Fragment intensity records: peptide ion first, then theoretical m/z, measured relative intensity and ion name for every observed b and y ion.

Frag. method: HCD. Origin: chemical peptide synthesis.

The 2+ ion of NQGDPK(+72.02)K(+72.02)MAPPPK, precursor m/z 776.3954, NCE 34
147.113	9	y1
243.109	25	b2
244.166	16	y2
300.130	3	b3
341.218	36	y3
415.157	8	b4
438.271	100	y4
456.725	1	b7^2+
509.308	14	y5
520.794	1	y8^2+
522.245	1	b8^2+
569.320	19	y9^2+
640.349	9	y6
712.326	1	b6
840.465	10	y7
912.442	2	b7
1040.581	3	y8
1043.483	2	b8
1114.520	2	b9
1137.634	34	y9
1252.661	4	y10
1308.625	1	b11
1309.682	12	y11

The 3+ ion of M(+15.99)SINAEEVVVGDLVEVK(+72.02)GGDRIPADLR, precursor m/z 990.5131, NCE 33
175.119	9	y1
235.075	23	b2
288.203	100	y2
348.159	24	b3
403.230	1	y3
420.756	2	y7^2+
462.202	7	b4
533.239	8	b5
571.320	5	y5
635.349	1	y11^2+
662.281	2	b6
684.404	3	y6
684.883	4	y12^2+
749.405	1	y13^2+
791.324	2	b7
798.939	2	y14^2+
840.505	8	y7
855.481	18	y15^2+
890.392	2	b8
912.994	3	y16^2+
941.505	28	y17^2+
991.039	23	y18^2+
1040.573	33	y19^2+
1090.108	19	y20^2+
1154.629	24	y21^2+
1219.150	22	y22^2+
1254.669	17	y23^2+
1311.690	31	y24^2+
1368.232	4	y25^2+
1368.759	8	y12
1411.748	1	y26^2+

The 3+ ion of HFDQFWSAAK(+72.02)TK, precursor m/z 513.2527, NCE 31
147.113	30	y1
248.160	16	y2
260.160	3	y4^2+
338.148	6	b5^2+
339.195	10	y6^2+
400.162	1	b3
432.235	11	y7^2+
448.277	23	y3
510.222	2	b8^2+
519.314	35	y4
528.220	38	b4
590.351	20	y5
675.289	42	b5
677.383	100	y6
863.462	15	y7

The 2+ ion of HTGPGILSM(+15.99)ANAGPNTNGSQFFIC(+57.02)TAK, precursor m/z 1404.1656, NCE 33
147.113	41	y1
218.150	35	y2
239.114	69	b2
319.198	63	y3
450.210	28	b5
563.294	100	b6
592.312	77	y5
676.378	97	b7
763.410	47	b8
1166.562	71	b12
1223.584	58	b13

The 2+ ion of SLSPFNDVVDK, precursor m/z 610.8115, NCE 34
147.113	18	y1
201.123	100	b2
262.140	32	y2
288.155	22	b3
361.208	20	y3
385.208	1	b4
418.711	2	y7^2+
460.277	19	y4
467.237	89	y8^2+
510.753	17	y9^2+
575.304	15	y5
689.346	57	y6
836.415	69	y7
933.468	93	y8
1020.500	63	y9

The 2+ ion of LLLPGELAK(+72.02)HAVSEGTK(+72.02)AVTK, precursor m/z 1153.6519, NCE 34
147.113	34	y1
227.175	100	b2
248.160	35	y2
340.259	10	b3
347.229	25	y3
418.266	31	y4
618.382	9	y5
623.376	12	b6
776.451	17	y7
984.026	86	y18^2+
992.526	40	y9
1040.568	20	y19^2+
1091.594	19	y10
1144.672	8	b10
1162.631	32	y11
1215.710	13	b11
1299.690	69	y12
1314.778	12	b12
1499.806	19	y13
1570.844	12	y14
1683.928	11	y15
1967.044	17	y18

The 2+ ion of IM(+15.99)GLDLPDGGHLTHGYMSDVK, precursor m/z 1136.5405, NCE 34
147.113	21	y1
246.181	38	y2
261.127	38	b2
318.148	63	b3
361.208	17	y3
431.232	16	b4
546.259	46	b5
799.365	25	y7
807.372	22	y15^2+
863.914	19	y16^2+
936.424	34	y8
1037.472	40	y9
1287.615	25	y11
1401.658	43	y13
1613.738	100	y15